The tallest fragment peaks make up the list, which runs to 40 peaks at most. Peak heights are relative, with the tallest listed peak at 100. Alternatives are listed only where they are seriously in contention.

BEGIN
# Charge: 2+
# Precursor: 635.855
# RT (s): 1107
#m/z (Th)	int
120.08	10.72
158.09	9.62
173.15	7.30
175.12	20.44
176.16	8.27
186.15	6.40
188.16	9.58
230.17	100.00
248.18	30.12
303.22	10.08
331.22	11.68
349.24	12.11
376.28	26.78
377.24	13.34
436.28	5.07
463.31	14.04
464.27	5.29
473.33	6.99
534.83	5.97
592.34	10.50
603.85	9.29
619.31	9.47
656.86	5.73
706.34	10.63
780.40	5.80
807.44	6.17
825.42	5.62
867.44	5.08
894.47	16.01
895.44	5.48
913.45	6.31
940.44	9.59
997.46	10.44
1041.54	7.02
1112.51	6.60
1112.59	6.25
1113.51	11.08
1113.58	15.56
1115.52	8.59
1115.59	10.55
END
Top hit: [TMT6plex]-FSGTGSEK[TMT6plex]
Probability correct: 95%
PTMs: a TMT 6/10/11-plex tag on the N-terminus and a TMT 6/10/11-plex tag on K8
Formula: C50[13C]8H93N11[15N]2O18
Calculated mass: 1269.6971 Da
Backbone bonds with an ion: 3 of 7
Protein's organism: Rattus norvegicus
Precursor neutral mass: 1269.695 Da
Fragment ions: 120.08 is immonium F, 230.17 is intact tag, 349.24 is a1, 376.28 is y1, 377.24 is b1, 436.28 is a2, 464.27 is b2, 807.44 is y6, 867.44 is a7, 894.47 is y7, 895.44 is b7

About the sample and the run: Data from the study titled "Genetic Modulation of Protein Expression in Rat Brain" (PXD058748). The sample was taken from Rattus norvegicus. The sample: material: whole brain. Peptides were produced with trypsin as the protease. The fragmentation method was HCD, and the measurements were made on Orbitrap Fusion.